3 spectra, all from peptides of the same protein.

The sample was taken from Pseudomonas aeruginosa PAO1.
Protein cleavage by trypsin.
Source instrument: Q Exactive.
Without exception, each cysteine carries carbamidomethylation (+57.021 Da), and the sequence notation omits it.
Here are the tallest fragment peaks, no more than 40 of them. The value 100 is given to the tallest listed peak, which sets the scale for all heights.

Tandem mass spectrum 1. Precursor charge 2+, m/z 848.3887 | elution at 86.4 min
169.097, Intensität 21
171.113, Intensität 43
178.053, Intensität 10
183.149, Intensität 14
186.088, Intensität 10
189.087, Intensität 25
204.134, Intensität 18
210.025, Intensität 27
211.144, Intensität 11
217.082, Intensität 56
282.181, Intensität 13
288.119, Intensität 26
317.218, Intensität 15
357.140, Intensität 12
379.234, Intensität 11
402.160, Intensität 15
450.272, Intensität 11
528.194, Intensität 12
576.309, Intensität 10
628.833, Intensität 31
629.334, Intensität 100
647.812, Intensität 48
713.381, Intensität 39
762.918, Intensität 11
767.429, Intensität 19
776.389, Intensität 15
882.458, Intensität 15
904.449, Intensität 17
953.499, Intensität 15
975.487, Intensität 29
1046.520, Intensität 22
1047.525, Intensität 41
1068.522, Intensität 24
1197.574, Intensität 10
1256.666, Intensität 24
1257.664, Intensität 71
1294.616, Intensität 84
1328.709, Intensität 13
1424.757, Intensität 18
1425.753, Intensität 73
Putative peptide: SEANPEDADSYSLLGK, 0.99
Ion assignments:
169.097, Intensität 21 = n/a
171.113, Intensität 43 = n/a
178.053, Intensität 10 = n/a
183.149, Intensität 14 = n/a
186.088, Intensität 10 = n/a
189.087, Intensität 25 = a2
204.134, Intensität 18 = y2
210.025, Intensität 27 = n/a
211.144, Intensität 11 = n/a
217.082, Intensität 56 = b2
282.181, Intensität 13 = n/a
288.119, Intensität 26 = b3
317.218, Intensität 15 = y3
357.140, Intensität 12 = n/a
379.234, Intensität 11 = n/a
402.160, Intensität 15 = b4
450.272, Intensität 11 = n/a
528.194, Intensität 12 = int. PEDAD
576.309, Intensität 10 = n/a
628.833, Intensität 31 = n/a
629.334, Intensität 100 = n/a
647.812, Intensität 48 = y12^2
713.381, Intensität 39 = n/a
762.918, Intensität 11 = n/a
767.429, Intensität 19 = y7
776.389, Intensität 15 = n/a
882.458, Intensität 15 = y8
904.449, Intensität 17 = n/a
953.499, Intensität 15 = y9
975.487, Intensität 29 = n/a
1046.520, Intensität 22 = n/a
1047.525, Intensität 41 = n/a
1068.522, Intensität 24 = y10
1197.574, Intensität 10 = y11
1256.666, Intensität 24 = n/a
1257.664, Intensität 71 = n/a
1294.616, Intensität 84 = y12
1328.709, Intensität 13 = n/a
1424.757, Intensität 18 = n/a
1425.753, Intensität 73 = n/a
Further peaks fit a co-eluting peptide: VAVPAPLAAQAETATQR (2+), giving 171.113 [b2], 576.309 [y5], 776.389 [y7], 904.449 [y8], 975.487 [y9], 1046.520 [y10], 1256.666 [y12], 1424.757 [y14]

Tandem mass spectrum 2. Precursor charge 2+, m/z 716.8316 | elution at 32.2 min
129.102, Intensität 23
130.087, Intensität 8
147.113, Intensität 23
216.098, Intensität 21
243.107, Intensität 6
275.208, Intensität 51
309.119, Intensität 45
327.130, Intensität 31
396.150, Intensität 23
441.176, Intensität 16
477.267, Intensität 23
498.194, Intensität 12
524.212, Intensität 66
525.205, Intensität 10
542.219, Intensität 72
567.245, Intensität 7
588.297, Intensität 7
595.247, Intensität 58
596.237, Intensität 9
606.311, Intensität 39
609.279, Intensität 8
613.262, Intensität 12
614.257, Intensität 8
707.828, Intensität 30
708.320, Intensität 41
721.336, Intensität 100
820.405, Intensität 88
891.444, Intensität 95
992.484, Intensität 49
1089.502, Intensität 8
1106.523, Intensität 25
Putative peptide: (pyro)-QSQNTAVDESDKK, 0.99
Ion assignments:
129.102, Intensität 23 = y1-H2O
130.087, Intensität 8 = y1-NH3
147.113, Intensität 23 = y1
216.098, Intensität 21 = int. SQ
243.107, Intensität 6 = int. QN
275.208, Intensität 51 = y2
309.119, Intensität 45 = b3-H2O
327.130, Intensität 31 = b3
396.150, Intensität 23 = n/a
441.176, Intensität 16 = b4
477.267, Intensität 23 = y4
498.194, Intensität 12 = n/a
524.212, Intensität 66 = b5-H2O
525.205, Intensität 10 = n/a
542.219, Intensität 72 = b5
567.245, Intensität 7 = n/a
588.297, Intensität 7 = y5-H2O
595.247, Intensität 58 = b6-H2O
596.237, Intensität 9 = b6-NH3
606.311, Intensität 39 = y5
609.279, Intensität 8 = n/a
613.262, Intensität 12 = b6
614.257, Intensität 8 = n/a
707.828, Intensität 30 = p-H2O^2
708.320, Intensität 41 = p-NH3^2
721.336, Intensität 100 = y6
820.405, Intensität 88 = y7
891.444, Intensität 95 = y8
992.484, Intensität 49 = y9
1089.502, Intensität 8 = y10-NH3
1106.523, Intensität 25 = y10

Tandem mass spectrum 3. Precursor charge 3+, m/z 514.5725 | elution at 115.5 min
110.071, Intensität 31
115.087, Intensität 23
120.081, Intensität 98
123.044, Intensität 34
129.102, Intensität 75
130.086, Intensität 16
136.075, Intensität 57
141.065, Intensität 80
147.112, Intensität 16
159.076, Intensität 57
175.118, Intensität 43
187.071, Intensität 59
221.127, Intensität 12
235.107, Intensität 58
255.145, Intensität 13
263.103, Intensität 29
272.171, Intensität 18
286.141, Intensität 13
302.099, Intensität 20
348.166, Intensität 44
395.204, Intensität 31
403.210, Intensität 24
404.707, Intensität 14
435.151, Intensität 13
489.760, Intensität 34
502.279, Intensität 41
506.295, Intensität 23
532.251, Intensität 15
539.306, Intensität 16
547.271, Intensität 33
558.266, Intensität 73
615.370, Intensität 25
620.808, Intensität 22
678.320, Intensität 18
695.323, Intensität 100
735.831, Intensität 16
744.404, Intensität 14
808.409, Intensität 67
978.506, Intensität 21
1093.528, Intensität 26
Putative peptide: ADDFDGLLHYGYR, 0.99
Ion assignments:
110.071, Intensität 31 = imm. H
115.087, Intensität 23 = n/a
120.081, Intensität 98 = imm. F
123.044, Intensität 34 = n/a
129.102, Intensität 75 = n/a
130.086, Intensität 16 = n/a
136.075, Intensität 57 = imm. Y
141.065, Intensität 80 = n/a
147.112, Intensität 16 = n/a
159.076, Intensität 57 = a2
175.118, Intensität 43 = y1
187.071, Intensität 59 = b2
221.127, Intensität 12 = n/a
235.107, Intensität 58 = int. DF-CO
255.145, Intensität 13 = n/a
263.103, Intensität 29 = int. DF
272.171, Intensität 18 = n/a
286.141, Intensität 13 = int. DGL
302.099, Intensität 20 = b3
348.166, Intensität 44 = y5^2
395.204, Intensität 31 = y3
403.210, Intensität 24 = n/a
404.707, Intensität 14 = y6^2
435.151, Intensität 13 = int. DFDG
489.760, Intensität 34 = y8^2
502.279, Intensität 41 = n/a
506.295, Intensität 23 = n/a
532.251, Intensität 15 = n/a
539.306, Intensität 16 = n/a
547.271, Intensität 33 = y9^2
558.266, Intensität 73 = y4
615.370, Intensität 25 = n/a
620.808, Intensität 22 = y10^2
678.320, Intensität 18 = y11^2
695.323, Intensität 100 = y5
735.831, Intensität 16 = y12^2
744.404, Intensität 14 = n/a
808.409, Intensität 67 = y6
978.506, Intensität 21 = y8
1093.528, Intensität 26 = n/a

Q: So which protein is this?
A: Heme/hemoglobin uptake outer membrane receptor PhuR (phuR, Q9HV88).

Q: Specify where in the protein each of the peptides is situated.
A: ADDFDGLLHYGYR (198-210), SEANPEDADSYSLLGK (229-244), QSQNTAVDESDKK (470-482).

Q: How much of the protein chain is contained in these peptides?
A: 42 of 764 residues, which is 5%.